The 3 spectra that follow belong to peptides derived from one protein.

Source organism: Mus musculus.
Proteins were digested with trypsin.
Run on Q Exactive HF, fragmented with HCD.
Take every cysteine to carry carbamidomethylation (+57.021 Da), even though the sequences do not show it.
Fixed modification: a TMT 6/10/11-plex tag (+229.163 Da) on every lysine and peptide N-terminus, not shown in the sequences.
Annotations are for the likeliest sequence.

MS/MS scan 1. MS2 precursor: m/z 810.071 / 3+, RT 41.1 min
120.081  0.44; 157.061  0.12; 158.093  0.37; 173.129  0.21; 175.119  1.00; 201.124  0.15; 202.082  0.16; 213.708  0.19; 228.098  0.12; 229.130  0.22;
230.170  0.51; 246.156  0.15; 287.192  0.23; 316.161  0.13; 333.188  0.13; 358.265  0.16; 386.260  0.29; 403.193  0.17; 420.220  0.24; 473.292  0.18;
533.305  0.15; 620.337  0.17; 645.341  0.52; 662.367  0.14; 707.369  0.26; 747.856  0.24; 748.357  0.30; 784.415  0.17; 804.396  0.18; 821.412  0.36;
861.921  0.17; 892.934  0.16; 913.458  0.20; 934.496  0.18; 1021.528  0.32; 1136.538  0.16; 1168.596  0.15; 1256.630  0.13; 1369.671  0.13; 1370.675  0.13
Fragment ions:
  120.081 imm(F)
  158.093 y1-NH3+
  173.129 int SL-CO
  175.119 y1+
  201.124 int SL
  202.082 int NS
  229.130 y2-NH3+
  230.170 cleaved tag
  246.156 y2+
  287.192 b1+
  316.161 y3-NH3+
  333.188 y3+
  358.265 a2+
  386.260 b2+
  403.193 y4-NH3+
  420.220 y4+
  473.292 b3+
  533.305 y5+
  620.337 y6+
  645.341 b5+
  707.369 y7+
  747.856 b12++
  748.357 b12++ 13C
  784.415 b6-NH3+
  804.396 b13++
  821.412 y8+
  913.458 b7-NH3+
  934.496 y9+
  1021.528 y10+
  1168.596 y11+
  1369.671 y13+
  1370.675 y13+ 13C
Suggested sequence: GVSGDREENSFSLNSSISSAR - 0.99

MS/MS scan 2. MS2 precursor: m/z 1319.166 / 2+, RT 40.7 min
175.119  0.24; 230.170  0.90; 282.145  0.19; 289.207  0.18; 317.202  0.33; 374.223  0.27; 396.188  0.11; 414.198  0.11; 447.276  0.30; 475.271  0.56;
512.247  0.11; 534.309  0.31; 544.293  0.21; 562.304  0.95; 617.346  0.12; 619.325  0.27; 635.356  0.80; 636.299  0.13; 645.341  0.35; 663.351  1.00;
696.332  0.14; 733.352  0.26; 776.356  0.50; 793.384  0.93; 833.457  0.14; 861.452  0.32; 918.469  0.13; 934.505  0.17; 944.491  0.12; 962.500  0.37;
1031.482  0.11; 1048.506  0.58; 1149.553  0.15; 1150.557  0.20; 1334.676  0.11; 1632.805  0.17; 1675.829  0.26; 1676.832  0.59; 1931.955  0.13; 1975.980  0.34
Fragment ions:
  175.119 y1+
  230.170 cleaved tag
  282.145 int PPS
  289.207 a1+
  317.202 b1+
  374.223 b2+
  414.198 int PGSTA
  447.276 a3+
  475.271 b3+
  512.247 y4+
  534.309 a4+
  544.293 b4-H2O+
  562.304 b4+
  635.356 a5+
  645.341 b5-H2O+
  663.351 b5+
  696.332 y6+
  776.356 y7-NH3+
  793.384 y7+
  833.457 a7+
  861.452 b7+
  934.505 a8+
  944.491 b8-H2O+
  962.500 b8+
  1031.482 y10-NH3+
  1048.506 y10+
  1149.553 y11+
  1150.557 y11+ 13C
  1675.829 y17+
Suggested sequence: SGTSTPTTPGSTAITPGTPPSYSSR - 0.99

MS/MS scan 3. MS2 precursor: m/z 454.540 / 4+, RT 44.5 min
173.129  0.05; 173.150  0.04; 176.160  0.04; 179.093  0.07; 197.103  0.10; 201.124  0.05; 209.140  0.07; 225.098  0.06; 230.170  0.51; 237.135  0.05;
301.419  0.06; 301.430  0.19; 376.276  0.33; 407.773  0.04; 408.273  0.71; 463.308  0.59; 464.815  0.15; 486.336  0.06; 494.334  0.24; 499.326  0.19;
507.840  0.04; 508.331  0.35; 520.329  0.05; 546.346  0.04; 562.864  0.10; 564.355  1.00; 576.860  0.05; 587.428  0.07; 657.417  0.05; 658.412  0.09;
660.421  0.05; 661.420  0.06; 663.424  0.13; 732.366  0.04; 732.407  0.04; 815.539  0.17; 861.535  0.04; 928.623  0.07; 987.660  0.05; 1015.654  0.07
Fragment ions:
  173.129 int LS-CO
  197.103 int SH-CO
  201.124 int LS
  209.140 int HV-CO
  225.098 int SH
  230.170 cleaved tag
  237.135 int HV
  376.276 y1+
  408.273 b3++
  463.308 y2+
  464.815 b4++
  499.326 b5-H2O++
  508.331 b5++
  546.346 y3-H2O+
  564.355 y3+
  576.860 b6++
  587.428 b1+
  663.424 y4+
  815.539 b3+
  928.623 b4+
  987.660 a5+
  1015.654 b5+
Suggested sequence: KIDLSHVTSK - 0.99

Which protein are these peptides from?
Microtubule-associated protein 2 (Map2, P20357).